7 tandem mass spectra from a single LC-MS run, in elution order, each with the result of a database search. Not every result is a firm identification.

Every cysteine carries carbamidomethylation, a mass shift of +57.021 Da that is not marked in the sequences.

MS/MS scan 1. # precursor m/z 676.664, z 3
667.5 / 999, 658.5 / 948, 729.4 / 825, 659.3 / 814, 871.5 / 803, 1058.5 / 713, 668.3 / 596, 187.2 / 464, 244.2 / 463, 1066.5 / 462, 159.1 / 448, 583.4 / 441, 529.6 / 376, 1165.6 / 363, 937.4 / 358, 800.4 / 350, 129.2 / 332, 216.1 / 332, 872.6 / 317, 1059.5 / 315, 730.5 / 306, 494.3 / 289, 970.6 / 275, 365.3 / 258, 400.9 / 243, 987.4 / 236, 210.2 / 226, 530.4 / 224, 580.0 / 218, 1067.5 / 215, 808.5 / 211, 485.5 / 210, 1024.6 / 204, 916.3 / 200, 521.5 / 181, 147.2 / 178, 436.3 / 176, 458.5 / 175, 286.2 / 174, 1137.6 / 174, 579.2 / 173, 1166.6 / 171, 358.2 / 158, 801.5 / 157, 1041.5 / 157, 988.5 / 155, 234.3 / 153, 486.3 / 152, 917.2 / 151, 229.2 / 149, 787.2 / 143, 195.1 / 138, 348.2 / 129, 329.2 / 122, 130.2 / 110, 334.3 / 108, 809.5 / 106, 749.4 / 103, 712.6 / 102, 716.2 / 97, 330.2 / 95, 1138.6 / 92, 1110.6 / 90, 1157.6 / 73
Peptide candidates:
  (ac)-KDGEEGEEAAVAAPEEVKK - tentative
Ion assignments:
729.4  y6
871.5  y8
1058.5  b10
529.6  b10^2
800.4  y7
129.2  y1-H2O
872.6  y8 isotope
1059.5  b10 isotope
730.5  y6 isotope
494.3  b9^2
970.6  y9
365.3  y6^2
400.9  y7^2
987.4  b9
1024.6  y10-NH3
916.3  b8
521.5  y10^2
147.2  y1
436.3  y8^2
286.2  b2
579.2  b11^2
801.5  y7 isotope
1041.5  y10
988.5  b9 isotope
348.2  y10^3
1157.6  b11

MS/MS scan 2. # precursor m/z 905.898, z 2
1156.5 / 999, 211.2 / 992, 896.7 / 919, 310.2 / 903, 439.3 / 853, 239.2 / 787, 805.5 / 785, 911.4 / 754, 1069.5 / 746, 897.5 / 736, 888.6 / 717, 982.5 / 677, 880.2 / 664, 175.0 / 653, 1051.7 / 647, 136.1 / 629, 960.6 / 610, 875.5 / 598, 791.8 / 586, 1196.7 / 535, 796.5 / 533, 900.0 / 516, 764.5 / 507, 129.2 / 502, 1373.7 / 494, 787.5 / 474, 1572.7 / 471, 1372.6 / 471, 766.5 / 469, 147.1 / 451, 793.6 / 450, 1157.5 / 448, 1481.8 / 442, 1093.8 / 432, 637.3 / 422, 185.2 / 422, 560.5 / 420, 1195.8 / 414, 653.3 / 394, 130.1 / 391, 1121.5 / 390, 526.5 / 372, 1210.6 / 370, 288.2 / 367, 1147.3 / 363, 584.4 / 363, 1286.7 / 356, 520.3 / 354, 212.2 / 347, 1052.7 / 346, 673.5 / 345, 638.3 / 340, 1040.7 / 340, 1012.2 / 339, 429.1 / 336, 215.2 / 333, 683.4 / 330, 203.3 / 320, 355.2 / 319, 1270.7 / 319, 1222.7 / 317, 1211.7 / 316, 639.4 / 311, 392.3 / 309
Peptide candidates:
  (+26)-VLAESESSAFEDQCGR - fairly confident
Modified residues: an acetaldehyde adduct on the N-terminus
Intensity explained: 37%
Cleavages seen: 11 of 15
Ion assignments:
1156.5  y10
211.2  a2
896.7  prec-H2O^2
310.2  b3
439.3  b4
239.2  b2
911.4  y7
1069.5  y9
982.5  y8
175.0  y1
764.5  y6
1373.7  y12 isotope
1572.7  y14
1372.6  y12
1157.5  y10 isotope
637.3  b6-H2O
520.3  y4
392.3  y3

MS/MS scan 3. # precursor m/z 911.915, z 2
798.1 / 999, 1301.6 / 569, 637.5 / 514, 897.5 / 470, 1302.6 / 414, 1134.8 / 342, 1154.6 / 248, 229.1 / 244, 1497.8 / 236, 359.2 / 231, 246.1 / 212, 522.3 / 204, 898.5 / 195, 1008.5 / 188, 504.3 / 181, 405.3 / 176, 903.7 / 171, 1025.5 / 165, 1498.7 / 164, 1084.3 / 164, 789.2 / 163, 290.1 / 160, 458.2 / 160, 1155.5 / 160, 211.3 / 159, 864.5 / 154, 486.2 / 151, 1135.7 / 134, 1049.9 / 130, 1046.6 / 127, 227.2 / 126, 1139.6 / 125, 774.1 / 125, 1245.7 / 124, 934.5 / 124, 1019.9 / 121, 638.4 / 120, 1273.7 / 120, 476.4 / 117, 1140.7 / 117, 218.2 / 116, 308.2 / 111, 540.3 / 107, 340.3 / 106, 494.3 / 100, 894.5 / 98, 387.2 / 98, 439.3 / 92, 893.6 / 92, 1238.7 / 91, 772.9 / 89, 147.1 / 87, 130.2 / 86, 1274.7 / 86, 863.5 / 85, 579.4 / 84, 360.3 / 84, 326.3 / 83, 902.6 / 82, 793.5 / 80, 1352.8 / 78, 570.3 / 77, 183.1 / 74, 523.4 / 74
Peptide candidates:
  (ac)-EGPPVFEQPEMTYEK - leaning
Ion assignments:
798.1  y13^2
1301.6  y10
897.5  y7
1302.6  y10 isotope
1154.6  y9
229.1  b2
1497.8  y12
522.3  b5
898.5  y7 isotope
1008.5  y8-NH3
504.3  b5-H2O
405.3  b4-H2O
1025.5  y8
1498.7  y12 isotope
1155.5  y9 isotope
308.2  b3-H2O
540.3  y4
494.3  a5
439.3  y3
147.1  y1
326.3  b3

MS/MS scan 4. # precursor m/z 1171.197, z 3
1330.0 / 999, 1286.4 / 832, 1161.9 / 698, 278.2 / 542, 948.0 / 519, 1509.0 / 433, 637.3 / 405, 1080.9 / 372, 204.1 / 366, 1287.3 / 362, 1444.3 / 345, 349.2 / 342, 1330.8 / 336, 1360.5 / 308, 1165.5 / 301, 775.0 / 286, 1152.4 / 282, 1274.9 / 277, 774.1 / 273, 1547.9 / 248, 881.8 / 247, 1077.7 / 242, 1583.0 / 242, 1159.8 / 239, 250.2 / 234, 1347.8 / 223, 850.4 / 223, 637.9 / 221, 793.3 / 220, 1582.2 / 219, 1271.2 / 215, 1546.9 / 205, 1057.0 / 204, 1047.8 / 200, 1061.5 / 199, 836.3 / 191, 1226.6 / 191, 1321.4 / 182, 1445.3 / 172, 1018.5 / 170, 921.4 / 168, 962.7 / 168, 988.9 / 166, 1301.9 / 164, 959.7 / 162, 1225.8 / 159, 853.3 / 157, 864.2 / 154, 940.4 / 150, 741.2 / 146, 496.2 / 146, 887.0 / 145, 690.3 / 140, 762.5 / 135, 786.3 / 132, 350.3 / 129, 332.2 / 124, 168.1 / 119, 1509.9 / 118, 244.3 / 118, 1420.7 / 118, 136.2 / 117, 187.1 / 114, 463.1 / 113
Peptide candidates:
  NYAFEDISPEETTKESPFSNYAEVSETNSPK as its M+1 isotope - leaning
  NYAFEDISPEETTKESPFSN(deam)YAEVSETNSPK - doubtful
The extra dalton could be deamidation or an isotope peak.
Ion assignments for the first candidate:
1330.0  y24^2
1286.4  y23^2
278.2  b2
349.2  b3
250.2  a2
1061.5  y10
836.3  b7-NH3
921.4  b16^2
1225.8  b21^2
853.3  b7
940.4  b8
496.2  b4
887.0  y24^3
762.5  y7
244.3  y2
136.2  immonium Y

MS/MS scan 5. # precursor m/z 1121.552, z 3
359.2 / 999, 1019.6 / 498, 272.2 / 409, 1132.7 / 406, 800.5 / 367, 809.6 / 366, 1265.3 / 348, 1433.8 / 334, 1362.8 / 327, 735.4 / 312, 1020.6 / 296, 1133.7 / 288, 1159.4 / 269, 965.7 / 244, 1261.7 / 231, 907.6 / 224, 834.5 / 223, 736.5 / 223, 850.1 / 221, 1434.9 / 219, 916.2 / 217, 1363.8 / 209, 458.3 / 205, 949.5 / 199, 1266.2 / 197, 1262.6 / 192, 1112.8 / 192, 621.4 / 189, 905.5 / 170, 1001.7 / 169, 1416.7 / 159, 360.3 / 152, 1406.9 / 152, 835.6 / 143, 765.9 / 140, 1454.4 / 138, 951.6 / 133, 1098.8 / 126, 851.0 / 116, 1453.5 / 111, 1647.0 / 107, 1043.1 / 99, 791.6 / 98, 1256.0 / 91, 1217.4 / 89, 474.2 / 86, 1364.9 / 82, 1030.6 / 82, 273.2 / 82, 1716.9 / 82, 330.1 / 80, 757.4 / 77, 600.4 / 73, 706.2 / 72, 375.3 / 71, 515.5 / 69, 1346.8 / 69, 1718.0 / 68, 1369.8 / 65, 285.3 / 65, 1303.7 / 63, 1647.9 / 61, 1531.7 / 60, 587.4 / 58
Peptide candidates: none found

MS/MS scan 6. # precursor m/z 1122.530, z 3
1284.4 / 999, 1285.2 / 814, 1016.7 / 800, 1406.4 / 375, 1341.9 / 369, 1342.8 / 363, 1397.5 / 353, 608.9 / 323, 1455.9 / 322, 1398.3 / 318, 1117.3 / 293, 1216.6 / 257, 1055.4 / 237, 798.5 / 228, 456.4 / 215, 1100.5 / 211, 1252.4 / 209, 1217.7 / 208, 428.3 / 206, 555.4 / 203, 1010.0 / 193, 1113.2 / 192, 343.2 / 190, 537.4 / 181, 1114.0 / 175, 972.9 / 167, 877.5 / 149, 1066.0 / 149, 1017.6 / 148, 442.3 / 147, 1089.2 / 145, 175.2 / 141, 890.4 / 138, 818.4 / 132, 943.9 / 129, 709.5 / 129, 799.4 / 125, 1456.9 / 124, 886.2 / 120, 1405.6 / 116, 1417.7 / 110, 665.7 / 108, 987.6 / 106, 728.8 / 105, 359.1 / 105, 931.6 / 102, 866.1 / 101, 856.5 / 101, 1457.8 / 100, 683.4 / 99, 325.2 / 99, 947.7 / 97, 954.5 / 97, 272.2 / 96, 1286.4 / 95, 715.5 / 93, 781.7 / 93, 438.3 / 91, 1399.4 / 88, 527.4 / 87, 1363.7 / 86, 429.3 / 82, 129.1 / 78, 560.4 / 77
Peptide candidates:
  LGTALVQDPQM(ox)SPFLDAFSNPETAEHFTER as its M+1 isotope - tentative
  LGTALVQDPQ(deam)M(ox)SPFLDAFSNPETAEHFTER - doubtful
  LGTALVQDPQM(ox)SPFLDAFSN(deam)PETAEHFTER - doubtful
Ion assignments for the first candidate:
1284.4  y22^2
1341.9  y23^2
608.9  y10^2
1398.3  b26-H2O^2
1216.6  y10
798.5  b8
456.4  b5
1217.7  y10 isotope
428.3  a5
555.4  b6
343.2  b4
537.4  b6-H2O
877.5  b9-H2O
1089.2  y19-H2O^2
175.2  y1
818.4  y6 or y14^2
709.5  y12^2
799.4  b8 isotope
1405.6  y24^2
1417.7  y12
856.5  b16-H2O^2 or y22^3
683.4  b7
325.2  b4-H2O
272.2  b3
781.7  y20^3
438.3  b5-H2O
527.4  a6
560.4  y9^2

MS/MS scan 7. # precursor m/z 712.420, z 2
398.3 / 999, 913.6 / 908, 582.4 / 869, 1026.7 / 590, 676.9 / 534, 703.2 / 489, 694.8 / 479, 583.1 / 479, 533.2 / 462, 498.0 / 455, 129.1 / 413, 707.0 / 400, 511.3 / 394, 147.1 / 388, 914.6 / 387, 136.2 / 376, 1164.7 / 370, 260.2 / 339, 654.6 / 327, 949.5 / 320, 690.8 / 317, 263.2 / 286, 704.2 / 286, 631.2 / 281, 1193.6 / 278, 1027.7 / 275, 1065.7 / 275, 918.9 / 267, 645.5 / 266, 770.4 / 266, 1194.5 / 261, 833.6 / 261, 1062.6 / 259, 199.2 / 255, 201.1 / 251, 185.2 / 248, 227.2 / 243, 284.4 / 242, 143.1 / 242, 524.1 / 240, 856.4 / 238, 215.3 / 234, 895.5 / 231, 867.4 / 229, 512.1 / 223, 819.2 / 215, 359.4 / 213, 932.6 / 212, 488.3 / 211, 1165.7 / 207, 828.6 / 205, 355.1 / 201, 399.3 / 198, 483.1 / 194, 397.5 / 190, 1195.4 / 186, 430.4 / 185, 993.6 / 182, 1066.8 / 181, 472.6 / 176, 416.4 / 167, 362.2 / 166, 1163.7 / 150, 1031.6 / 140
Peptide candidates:
  (+26)-YAHIGDVIVAVIK - leaning
Ion assignments:
398.3  b3
913.6  y9
582.4  y11^2
1026.7  y10
703.2  prec-H2O^2
498.0  b9^2
129.1  y1-H2O
511.3  b4
147.1  y1
914.6  y9 isotope
136.2  immonium Y
1164.7  b11
260.2  y2
1027.7  y10 isotope
895.5  b8 or y9-H2O
867.4  a8
359.4  y3
1165.7  b11 isotope
399.3  b3 isotope
430.4  y4
1163.7  y11

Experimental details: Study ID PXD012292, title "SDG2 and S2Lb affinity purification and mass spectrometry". In terms of species, the sample is from Arabidopsis thaliana. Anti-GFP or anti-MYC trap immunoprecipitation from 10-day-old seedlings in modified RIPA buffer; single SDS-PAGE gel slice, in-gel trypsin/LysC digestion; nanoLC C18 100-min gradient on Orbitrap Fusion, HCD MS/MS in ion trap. Conditions of this sample: material: seedlings; time: 10 days old. Cleaved with trypsin. MS instrument: Orbitrap Fusion. Fragment masses are of low resolution, good to about 0.5 m/z.